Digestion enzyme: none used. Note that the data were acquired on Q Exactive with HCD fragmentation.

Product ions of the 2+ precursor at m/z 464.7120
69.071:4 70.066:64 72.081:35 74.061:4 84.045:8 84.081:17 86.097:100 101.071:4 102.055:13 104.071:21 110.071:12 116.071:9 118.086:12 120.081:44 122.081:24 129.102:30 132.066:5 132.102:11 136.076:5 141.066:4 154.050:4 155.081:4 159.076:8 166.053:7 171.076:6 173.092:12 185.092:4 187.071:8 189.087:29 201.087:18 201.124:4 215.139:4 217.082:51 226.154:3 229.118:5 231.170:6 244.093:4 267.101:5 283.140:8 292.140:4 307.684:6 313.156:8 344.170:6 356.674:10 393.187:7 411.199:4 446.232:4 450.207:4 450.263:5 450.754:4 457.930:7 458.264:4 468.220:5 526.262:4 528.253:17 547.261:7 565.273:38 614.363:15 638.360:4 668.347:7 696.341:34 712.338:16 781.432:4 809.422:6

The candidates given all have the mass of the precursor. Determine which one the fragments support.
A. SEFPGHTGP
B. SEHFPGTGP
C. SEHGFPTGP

Best fit: A
b and y ions matched: 9 for A, 5 for B and 5 for C.

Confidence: high
Peak identities:
70.066 immonium P
217.082 b2
120.081 immonium F
565.273 y6
189.087 a2
712.338 y7
102.055 immonium E
110.071 immonium H
173.092 y2
356.674 y7(2+)
116.071 y1
84.045 immonium E-H2O
283.140 y6(2+)
393.187 y4-H2O
547.261 y6-H2O
468.220 y5
74.061 immonium T
155.081 y2-H2O
450.207 y5-H2O
292.140 int PGH
411.199 y4